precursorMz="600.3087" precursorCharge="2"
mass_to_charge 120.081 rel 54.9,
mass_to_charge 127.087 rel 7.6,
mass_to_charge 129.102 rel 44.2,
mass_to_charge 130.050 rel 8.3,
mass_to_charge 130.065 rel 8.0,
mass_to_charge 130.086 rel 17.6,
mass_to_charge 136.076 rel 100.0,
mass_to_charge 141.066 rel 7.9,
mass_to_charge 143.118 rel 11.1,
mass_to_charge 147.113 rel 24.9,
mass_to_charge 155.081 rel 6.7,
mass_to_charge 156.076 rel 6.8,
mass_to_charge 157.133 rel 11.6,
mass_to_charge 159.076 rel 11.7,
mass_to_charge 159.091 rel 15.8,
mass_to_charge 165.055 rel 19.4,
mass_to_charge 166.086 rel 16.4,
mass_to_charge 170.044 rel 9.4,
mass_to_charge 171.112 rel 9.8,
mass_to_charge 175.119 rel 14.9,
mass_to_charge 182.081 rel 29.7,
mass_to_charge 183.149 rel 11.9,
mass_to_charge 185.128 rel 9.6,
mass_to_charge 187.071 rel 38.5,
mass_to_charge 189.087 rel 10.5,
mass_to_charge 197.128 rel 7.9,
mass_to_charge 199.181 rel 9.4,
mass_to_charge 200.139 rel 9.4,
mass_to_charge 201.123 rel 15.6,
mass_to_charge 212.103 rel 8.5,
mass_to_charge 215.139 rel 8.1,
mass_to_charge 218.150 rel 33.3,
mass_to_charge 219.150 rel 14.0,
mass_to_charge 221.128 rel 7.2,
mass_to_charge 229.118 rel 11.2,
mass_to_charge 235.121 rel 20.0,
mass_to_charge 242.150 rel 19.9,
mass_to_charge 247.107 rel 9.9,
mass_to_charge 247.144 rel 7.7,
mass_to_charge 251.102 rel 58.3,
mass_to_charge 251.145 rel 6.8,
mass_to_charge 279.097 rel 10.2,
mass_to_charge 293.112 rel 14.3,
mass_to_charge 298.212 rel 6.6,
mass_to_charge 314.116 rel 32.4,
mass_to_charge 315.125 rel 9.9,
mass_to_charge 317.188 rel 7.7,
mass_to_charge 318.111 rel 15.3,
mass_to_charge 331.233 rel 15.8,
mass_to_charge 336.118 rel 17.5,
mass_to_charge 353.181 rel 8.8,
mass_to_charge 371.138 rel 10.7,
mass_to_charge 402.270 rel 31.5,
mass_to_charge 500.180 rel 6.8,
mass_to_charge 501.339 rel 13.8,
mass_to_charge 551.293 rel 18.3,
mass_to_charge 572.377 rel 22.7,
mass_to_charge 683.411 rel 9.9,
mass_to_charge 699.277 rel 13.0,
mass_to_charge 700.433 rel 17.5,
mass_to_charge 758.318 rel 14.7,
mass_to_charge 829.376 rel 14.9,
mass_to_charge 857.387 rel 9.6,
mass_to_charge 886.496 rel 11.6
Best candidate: (pyro)-QAMGEQAVALAK (confident)
Modified residues: cyclisation to pyroglutamate on the N-terminus | Molecular formula: C51H86N14O17S | Mass error: +1.0 ppm | Bond coverage: 9 of 11 | Source protein: Propionyl-CoA carboxylase alpha chain, mitochondrial (Pcca, Q91ZA3) | Location: 310-321 | Organism: Mus musculus | Measured neutral mass: 1198.603 Da
Identified fragments:
129.102	y1-H2O
130.086	y1-NH3
147.113	y1
155.081	a2
200.139	y2-H2O
201.123	y2-NH3
218.150	y2
242.150	internal-AVA
314.116	b3
318.111	internal-MGE
331.233	y3
371.138	b4
402.270	y4
500.180	b5
501.339	y5
572.377	y6
683.411	y7-NH3
699.277	b7
700.433	y7
886.496	y9

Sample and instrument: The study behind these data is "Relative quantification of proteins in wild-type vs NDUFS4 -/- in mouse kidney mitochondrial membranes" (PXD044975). This one is from Mus musculus. Sample details: material: kidney mitochondrial membranes; genotype: Ndufs4 knockout (-/-); health: Leigh syndrome model; time: age 4-5 weeks. Enzymatic digestion was performed using trypsin. The mass spectrometer used was Q Exactive HF, with HCD as the fragmentation method.